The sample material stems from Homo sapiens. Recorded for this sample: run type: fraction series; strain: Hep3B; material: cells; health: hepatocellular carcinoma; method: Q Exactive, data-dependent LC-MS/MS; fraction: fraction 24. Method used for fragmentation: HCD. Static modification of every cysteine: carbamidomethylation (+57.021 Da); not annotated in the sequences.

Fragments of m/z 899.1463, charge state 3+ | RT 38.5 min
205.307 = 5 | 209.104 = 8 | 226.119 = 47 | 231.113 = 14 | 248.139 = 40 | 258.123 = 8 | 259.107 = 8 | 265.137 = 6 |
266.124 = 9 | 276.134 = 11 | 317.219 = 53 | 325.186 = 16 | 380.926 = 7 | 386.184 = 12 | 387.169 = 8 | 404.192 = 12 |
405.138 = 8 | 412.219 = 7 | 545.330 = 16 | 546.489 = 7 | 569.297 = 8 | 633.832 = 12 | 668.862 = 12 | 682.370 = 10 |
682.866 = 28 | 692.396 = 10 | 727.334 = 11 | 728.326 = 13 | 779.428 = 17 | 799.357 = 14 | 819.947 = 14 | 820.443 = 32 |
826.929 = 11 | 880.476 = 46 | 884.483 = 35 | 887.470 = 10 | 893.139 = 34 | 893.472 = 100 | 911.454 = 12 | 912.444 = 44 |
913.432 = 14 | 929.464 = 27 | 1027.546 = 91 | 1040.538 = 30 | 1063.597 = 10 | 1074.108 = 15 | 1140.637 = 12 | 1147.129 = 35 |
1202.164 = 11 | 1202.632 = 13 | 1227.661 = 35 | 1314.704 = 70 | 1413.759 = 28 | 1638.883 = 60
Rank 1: QFQFGHALKPQVSSIFTSFLDGLK - almost certain
Modifications: none
Backbone bonds with an ion: 14 of 23
Protein: Alkyldihydroxyacetonephosphate synthase, peroxisomal (AGPS, O00116)
Species: Homo sapiens
Order taken from the database: Q1-F2, F4-L8, P10-Q11, L20-D21, G22-K24
Peaks accounted for:
205.307 = 5 [?] | 209.104 = 8 [internal HA] | 226.119 = 47 [internal PQ] | 231.113 = 14 [?] | 248.139 = 40 [a2] | 258.123 = 8 [b2-H2O] | 259.107 = 8 [b2-NH3] | 265.137 = 6 [?] |
266.124 = 9 [internal GHA] | 276.134 = 11 [b2] | 317.219 = 53 [y3] | 325.186 = 16 [internal PQV] | 380.926 = 7 [?] | 386.184 = 12 [b3-H2O] | 387.169 = 8 [b3-NH3] | 404.192 = 12 [b3] |
405.138 = 8 [?] | 412.219 = 7 [internal PQVS] | 545.330 = 16 [y5] | 546.489 = 7 [?] | 569.297 = 8 [b10-NH3^2+] | 633.832 = 12 [?] | 668.862 = 12 [?] | 682.370 = 10 [b12-H2O^2+] |
682.866 = 28 [b12-NH3^2+] | 692.396 = 10 [y6] | 727.334 = 11 [b6-H2O] | 728.326 = 13 [?] | 779.428 = 17 [y7] | 799.357 = 14 [b7-NH3] | 819.947 = 14 [y15^2+] | 820.443 = 32 [?] |
826.929 = 11 [?] | 880.476 = 46 [y8] | 884.483 = 35 [?] | 887.470 = 10 [?] | 893.139 = 34 [parent-H2O^3+] | 893.472 = 100 [parent-NH3^3+] | 911.454 = 12 [b8-H2O] | 912.444 = 44 [b8-NH3] |
913.432 = 14 [?] | 929.464 = 27 [b8] | 1027.546 = 91 [y9] | 1040.538 = 30 [b9-NH3] | 1063.597 = 10 [?] | 1074.108 = 15 [?] | 1140.637 = 12 [y10] | 1147.129 = 35 [?] |
1202.164 = 11 [?] | 1202.632 = 13 [?] | 1227.661 = 35 [y11] | 1314.704 = 70 [y12] | 1413.759 = 28 [y13] | 1638.883 = 60 [y15]